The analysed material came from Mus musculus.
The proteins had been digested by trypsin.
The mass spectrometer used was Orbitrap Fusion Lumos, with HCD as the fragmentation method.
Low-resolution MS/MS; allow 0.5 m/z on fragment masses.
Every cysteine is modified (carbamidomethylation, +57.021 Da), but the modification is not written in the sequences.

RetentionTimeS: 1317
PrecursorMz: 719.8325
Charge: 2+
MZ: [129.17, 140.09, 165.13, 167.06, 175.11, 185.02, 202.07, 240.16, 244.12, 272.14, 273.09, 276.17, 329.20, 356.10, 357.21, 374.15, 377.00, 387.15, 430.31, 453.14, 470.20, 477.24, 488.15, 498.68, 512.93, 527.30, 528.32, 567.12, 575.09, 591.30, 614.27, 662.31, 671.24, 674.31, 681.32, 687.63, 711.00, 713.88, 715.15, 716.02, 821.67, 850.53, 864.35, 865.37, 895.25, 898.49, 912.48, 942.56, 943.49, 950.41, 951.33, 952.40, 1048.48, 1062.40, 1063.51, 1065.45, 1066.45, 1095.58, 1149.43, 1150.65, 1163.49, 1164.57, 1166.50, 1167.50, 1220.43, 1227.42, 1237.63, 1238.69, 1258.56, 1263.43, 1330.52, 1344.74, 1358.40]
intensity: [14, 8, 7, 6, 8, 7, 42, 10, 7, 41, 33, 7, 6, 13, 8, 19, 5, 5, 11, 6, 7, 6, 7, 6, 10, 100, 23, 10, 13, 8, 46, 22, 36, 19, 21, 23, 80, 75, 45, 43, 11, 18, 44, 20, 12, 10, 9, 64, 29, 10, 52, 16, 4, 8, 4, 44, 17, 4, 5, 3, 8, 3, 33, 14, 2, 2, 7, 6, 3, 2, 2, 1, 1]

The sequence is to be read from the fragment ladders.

The precursor's neutral mass is 1437.650 Da, given m/z 719.8325 and charge 2+.

The y-ion series, read from the C-terminus, with a start of 19.018 (water plus a proton):
y1 175.11: +156.09 = R
y? 430.31: +255.20 = a mass that would fit R + V
y? 527.30: +96.99 = P
y? 614.27: +86.97 = S
y? 864.35: +250.08 = a mass that would fit H + L/I, or S + Y
y? 951.33: +86.98 = S
y? 1065.45: +114.12 = N
y? 1166.50: +101.05 = T
y? 1237.63: +71.13 = A
Step from the final y ion to the whole peptide (MH+): 201.03 = a mass that would fit N + S

From a start of one proton (1.007), the b ions read from the N-terminal end:
b2 202.07: +201.06 = a mass that would fit N + S
b4 374.15: +172.08 = a mass that would fit A + T, or D + G
b5 488.15: +114.00 = N
b6 575.09: +86.94 = S
b7 662.31: +87.22 = S
b9 912.48: +250.17 = a mass that would fit H + L/I, or S + Y

From b 662.31, y 614.27 and the neutral mass: 163.09 = Y

These singly charged ions give only part of the sequence: [201.06 Da]ATNSSYSP[255.20 Da]R.

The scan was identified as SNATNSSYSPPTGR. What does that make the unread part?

Gap 201.06 -> SN (201.075)
Gap 255.20 -> PTG (255.122)
Whole peptide: calculated 1437.648 Da, measured 1437.650.

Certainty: 99%
Interpreted peaks:
175.11,y1+
185.02,b2-NH3+
202.07,b2+
356.10,b4-H2O+
374.15,b4+
430.31,y4+
470.20,b5-H2O+
488.15,b5+
527.30,y5+
528.32,y5+ isotope
575.09,b6+
614.27,y6+
662.31,b7+
711.00,precursor-H2O++
864.35,y8+
865.37,y8+ isotope
895.25,b9-NH3+
912.48,b9+
951.33,y9+
952.40,y9+ isotope
1048.48,y10-NH3+
1065.45,y10+
1066.45,y10+ isotope
1149.43,y11-NH3+
1166.50,y11+
1167.50,y11+ isotope
1220.43,y12-NH3+
1237.63,y12+
1238.69,y12+ isotope